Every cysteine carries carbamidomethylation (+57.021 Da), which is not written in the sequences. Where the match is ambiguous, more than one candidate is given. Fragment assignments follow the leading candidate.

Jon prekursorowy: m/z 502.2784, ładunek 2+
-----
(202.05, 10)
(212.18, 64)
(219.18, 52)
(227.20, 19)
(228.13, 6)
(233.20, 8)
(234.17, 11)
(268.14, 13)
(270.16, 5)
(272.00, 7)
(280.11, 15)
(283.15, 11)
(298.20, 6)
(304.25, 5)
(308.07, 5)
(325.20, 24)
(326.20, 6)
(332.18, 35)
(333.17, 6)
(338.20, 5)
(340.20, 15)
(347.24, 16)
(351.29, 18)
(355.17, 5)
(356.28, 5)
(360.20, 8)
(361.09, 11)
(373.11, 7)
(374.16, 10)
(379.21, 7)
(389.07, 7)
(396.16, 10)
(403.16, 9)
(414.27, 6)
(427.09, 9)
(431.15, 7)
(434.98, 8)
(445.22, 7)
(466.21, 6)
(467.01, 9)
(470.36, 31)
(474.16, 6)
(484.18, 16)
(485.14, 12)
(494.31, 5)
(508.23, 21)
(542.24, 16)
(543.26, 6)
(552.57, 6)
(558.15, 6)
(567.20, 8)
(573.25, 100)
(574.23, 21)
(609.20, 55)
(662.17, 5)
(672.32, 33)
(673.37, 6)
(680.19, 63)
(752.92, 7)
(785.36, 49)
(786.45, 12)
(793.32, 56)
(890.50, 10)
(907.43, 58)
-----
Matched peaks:
b2-NH3: 202.05
b2: 219.18
y2: 234.17
a3: 304.25
b3: 332.18
y3: 347.24
a4: 403.16
b4: 431.15
y8++: 467.01
y5: 573.25
y5 M+1: 574.23
y6: 672.32
y6 M+1: 673.37
y7: 785.36
y7 M+1: 786.45
Putative IDs:
- AM[Oxidation]LVPELSK 0.99
Formula: C44H78N10O14S; Calculated monoisotopic mass: 1002.5420 Da; Matched intensity: 34%; Bonds covered: 6 of 8; Taxon: Bacillus subtilis; Observed mass: 1002.542 Da

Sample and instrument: Taxon: Bacillus subtilis subsp. subtilis NCIB 3610 = ATCC 6051 = DSM 10. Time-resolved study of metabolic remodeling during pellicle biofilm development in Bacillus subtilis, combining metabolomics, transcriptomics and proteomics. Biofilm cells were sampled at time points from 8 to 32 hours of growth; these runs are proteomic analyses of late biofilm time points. Sample details: strain: NCIB 3610; material: pellicle biofilm cells; time: 28 h. The digesting enzyme was trypsin. Note that fragmentation was by HCD. Expect fragment mass errors of up to 0.5 m/z.